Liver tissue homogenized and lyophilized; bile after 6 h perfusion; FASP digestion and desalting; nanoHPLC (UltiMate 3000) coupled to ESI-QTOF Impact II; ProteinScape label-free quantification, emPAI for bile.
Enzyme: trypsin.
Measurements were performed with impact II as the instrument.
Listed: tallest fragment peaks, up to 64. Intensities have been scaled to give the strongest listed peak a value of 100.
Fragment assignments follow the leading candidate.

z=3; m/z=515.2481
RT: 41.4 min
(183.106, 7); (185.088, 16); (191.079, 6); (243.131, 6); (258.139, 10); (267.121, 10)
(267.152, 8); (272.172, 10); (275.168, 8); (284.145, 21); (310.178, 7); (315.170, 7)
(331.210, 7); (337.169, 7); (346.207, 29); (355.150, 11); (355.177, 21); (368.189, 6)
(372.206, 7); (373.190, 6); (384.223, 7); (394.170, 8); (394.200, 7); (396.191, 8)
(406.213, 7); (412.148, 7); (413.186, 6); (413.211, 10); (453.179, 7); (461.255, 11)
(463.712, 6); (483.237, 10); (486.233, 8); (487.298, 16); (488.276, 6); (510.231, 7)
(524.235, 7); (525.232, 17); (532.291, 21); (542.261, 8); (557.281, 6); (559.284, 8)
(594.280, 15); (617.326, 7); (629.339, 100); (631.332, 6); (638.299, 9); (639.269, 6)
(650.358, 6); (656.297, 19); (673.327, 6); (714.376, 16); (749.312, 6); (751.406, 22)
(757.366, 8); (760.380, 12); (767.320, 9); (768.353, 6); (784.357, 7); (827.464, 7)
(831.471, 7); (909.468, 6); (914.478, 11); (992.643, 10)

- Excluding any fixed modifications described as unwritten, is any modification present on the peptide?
  No, nothing to report.

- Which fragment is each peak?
  275.168: y2 +QK; 346.207: y3 +A; 532.291: y4 +W; 629.339: y5 +P; 315.170: y5++; 760.380: y6 +M; 413.211: b4; 542.261: b5 +E; 656.297: b6 +N; 784.357: b7 +Q; 258.139: y4-NH3++; 396.191: b4-NH3; 525.232: b5-NH3; 638.299: b6-H2O; 639.269: b6-NH3; 767.320: b7-NH3; 355.177: internal PWA; 483.237: internal PWAQ

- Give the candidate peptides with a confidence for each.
  QVGQENQMPWAQK
Estimated confidence: very strong, 99%
Could also be: none

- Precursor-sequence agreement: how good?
  Calculation gives m/z 515.2489, hence an error of -1.6 ppm.

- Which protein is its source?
  Maleylacetoacetate isomerase (Gstz1, P57113), residues 121 to 133.

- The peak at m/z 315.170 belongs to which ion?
  m/z 315.170 is due to y5++, that is, the last 5 residues (PWAQK), charge 2+.